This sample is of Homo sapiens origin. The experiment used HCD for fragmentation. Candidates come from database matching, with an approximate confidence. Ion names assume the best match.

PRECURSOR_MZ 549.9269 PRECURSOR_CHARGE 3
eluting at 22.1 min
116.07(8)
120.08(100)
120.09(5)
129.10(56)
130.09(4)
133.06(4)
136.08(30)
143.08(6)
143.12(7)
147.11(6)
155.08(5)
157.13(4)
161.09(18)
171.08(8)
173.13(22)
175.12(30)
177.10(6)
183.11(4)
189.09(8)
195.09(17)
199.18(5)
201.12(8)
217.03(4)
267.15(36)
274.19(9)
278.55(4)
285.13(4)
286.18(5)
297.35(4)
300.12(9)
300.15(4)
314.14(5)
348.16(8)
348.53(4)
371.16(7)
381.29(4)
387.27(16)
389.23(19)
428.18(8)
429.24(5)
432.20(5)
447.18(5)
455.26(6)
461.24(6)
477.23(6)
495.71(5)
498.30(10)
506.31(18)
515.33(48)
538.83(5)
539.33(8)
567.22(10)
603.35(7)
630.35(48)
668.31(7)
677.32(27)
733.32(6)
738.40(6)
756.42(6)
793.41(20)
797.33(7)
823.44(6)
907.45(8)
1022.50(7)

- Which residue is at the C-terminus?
  Arginine (R).

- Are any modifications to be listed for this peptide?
  No.

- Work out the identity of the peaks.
  175.12 -> y1 +R, 274.19 -> y2 +V, 387.27 -> y3 +L, 515.33 -> y4 +Q, 630.35 -> y5 +D, 793.41 -> y6 +Y, 907.45 -> y7 +N, 1022.50 -> y8 +D, 677.32 -> y11++ +HGH, 432.20 -> b3 +FFH, 371.16 -> b6++ +GHD, 428.18 -> b7++ +N, 567.22 -> b9++ +YD, 498.30 -> y4-NH3, 668.31 -> y11-H2O++, 267.15 -> a2, 195.09 -> internal HG, 285.13 -> internal FH, 447.18 -> internal HGHD, 120.08 -> immonium F, 136.08 -> immonium Y

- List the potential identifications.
  FFHGHDNYDQLVR (prob. 99%)

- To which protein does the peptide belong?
  Casein kinase II subunit alpha (CSNK2A1, P68400), residues 232 to 244.